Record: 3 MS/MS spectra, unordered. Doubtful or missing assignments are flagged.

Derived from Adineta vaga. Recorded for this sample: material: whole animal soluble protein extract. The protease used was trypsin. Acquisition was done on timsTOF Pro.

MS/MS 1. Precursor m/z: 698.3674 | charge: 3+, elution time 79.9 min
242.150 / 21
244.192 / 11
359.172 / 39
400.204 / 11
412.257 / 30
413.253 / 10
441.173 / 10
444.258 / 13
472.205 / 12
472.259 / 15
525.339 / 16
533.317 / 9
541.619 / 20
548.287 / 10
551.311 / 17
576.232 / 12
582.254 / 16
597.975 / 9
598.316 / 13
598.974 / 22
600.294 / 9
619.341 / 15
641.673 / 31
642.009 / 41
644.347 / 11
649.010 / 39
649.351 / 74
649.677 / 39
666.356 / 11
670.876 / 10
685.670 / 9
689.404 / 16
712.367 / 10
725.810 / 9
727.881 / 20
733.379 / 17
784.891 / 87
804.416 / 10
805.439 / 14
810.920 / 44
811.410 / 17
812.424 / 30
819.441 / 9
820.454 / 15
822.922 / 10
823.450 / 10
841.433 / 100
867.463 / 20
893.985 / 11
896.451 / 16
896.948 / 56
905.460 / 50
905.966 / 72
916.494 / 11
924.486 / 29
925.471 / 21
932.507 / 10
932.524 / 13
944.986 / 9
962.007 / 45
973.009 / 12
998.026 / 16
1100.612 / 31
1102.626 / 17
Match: VAIQLN(+0.98)DTHPALTVAELMR - likely, 75%
Identified fragments: y15^2 = 841.433, y14^2 = 784.891, y16^2 13C = 905.966, y16-NH3^2 = 896.948, y16^2 = 905.460, y17^2 = 962.007, y17^3 13C = 642.009, y10 = 1100.612, y17^3 = 641.673, b4 = 412.257, b5 = 525.339, y16-H2O^2 = 896.451, y11^2 = 619.341, y8 = 932.524, int. QLN(+0.98)D = 472.205, y4 = 548.287, y7 = 819.441

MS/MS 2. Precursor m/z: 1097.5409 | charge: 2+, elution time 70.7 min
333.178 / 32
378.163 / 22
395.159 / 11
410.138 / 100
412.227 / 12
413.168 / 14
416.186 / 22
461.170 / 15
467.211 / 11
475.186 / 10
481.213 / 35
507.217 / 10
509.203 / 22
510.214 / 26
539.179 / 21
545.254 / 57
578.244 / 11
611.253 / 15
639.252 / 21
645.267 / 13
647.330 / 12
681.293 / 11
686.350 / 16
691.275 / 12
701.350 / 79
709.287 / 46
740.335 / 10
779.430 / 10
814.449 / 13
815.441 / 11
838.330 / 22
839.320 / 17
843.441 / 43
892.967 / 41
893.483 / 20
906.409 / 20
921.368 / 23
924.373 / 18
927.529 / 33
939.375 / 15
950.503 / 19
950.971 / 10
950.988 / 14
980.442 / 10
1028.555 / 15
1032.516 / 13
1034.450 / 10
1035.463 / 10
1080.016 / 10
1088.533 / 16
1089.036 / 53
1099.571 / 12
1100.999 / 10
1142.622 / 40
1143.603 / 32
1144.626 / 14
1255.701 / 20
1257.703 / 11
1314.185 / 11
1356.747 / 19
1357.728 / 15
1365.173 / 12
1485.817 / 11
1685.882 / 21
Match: MYDVEAETINTLIRPDGEK - likely, 75%
Identified fragments: b3 = 410.138, y6 = 701.350, y5 = 545.254, p-NH3^2 = 1089.036, b6 = 709.287, y15^2 = 843.441, y16^2 = 892.967, y10 = 1142.622, a4 = 481.213, y8 = 927.529, y3 = 333.178, b8-H2O = 921.368, b4 = 509.203, b7 = 838.330, y15 = 1685.882, y11 = 1255.701, y17^2 = 950.503, y12 = 1356.747, p-H2O^2 = 1088.533, y9 = 1028.555, b8 = 939.375, y7 = 814.449, b6-H2O = 691.275, y13 = 1485.817, a6 = 681.293, b17-H2O^2 = 950.971, b9-H2O = 1034.450

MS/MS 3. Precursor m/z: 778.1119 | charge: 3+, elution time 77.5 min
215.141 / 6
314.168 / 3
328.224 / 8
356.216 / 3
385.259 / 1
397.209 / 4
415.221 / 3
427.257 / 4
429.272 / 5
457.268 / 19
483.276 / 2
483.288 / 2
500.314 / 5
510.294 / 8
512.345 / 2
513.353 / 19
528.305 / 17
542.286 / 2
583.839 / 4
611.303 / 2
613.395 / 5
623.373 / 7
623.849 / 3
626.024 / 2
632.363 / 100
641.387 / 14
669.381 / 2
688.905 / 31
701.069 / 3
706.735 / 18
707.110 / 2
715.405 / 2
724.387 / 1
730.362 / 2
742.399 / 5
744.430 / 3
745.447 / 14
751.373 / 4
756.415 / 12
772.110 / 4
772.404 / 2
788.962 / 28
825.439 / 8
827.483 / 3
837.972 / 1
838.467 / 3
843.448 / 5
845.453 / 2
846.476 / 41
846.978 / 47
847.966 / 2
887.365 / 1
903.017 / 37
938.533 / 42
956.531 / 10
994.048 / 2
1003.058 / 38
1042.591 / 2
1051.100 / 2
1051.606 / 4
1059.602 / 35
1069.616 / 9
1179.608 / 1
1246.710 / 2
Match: TLLEALDTVIPPSRPTDKPLR - likely, 75%
Identified fragments: y11^2 = 632.363, y15^2 13C = 846.978, y17^2 = 938.533, y15^2 = 846.476, y18^2 = 1003.058, y16^2 = 903.017, y19^2 = 1059.602, y12^2 = 688.905, y14^2 = 788.962, y4 = 513.353, b4 = 457.268, y19^3 = 706.735, b5 = 528.305, b6 = 641.387, b7 = 756.415, b9 = 956.531, b10 = 1069.616, b5-H2O = 510.294, b3 = 328.224, b6-H2O = 623.373, b2 = 215.141, a6 = 613.395, a4 = 429.272, p-H2O^3 = 772.110, int. LLEA = 427.257, y10^2 = 583.839, b10-H2O = 1051.606, y20^3 = 744.430, y6-H2O^2 = 356.216, y15-NH3^2 13C = 838.467, y11-NH3^2 = 623.849, y19-NH3^2 = 1051.100, y18-H2O^2 = 994.048, y8-NH3^2 = 483.276, y3 = 385.259, y15-NH3^2 = 837.972